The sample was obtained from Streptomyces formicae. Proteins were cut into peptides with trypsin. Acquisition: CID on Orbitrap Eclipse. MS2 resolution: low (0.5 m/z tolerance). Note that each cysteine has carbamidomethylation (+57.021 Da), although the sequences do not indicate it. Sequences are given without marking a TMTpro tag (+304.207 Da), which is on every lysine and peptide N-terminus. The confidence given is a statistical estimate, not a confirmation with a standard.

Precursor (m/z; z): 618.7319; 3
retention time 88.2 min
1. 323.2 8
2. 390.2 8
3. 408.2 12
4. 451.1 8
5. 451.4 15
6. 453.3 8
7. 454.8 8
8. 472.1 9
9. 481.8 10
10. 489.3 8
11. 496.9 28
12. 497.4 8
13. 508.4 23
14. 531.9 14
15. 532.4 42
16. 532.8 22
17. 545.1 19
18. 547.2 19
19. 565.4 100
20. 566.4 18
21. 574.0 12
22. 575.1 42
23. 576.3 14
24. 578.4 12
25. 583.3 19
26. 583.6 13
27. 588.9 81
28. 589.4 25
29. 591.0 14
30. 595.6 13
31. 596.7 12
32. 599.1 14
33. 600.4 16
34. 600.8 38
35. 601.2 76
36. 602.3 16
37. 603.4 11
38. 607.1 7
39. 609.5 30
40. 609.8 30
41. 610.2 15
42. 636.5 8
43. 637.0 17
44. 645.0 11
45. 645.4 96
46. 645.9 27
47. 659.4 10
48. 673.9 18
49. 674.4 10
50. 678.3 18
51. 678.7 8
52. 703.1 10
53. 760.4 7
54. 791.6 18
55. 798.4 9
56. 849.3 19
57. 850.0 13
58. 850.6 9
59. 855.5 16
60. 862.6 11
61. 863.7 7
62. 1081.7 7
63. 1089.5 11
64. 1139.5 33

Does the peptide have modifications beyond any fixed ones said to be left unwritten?
Nope.

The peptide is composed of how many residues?
13 residues in total.

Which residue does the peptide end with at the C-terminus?
The residue is lysine (K).

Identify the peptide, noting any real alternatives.
#1 ALGLPVHALLGGK (0.99)

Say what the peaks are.
451.4 is y1, 489.3 is b2, 496.9 is b7 2+, 508.4 is y2, 532.4 is b8 2+, 565.4 is y3, 566.4 is y3 iso1, 588.9 is b9 2+, 636.5 is b10-H2O 2+, 645.4 is b10 2+, 659.4 is b4, 673.9 is b11 2+, 678.3 is y4, 791.6 is y5, 855.5 is b6, 862.6 is y6, 863.7 is y6 iso1, 1081.7 is y8-NH3

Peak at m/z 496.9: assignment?
m/z 496.9 is identified as b7 2+, representing the first 7 residues (ALGLPVH), charge 2+.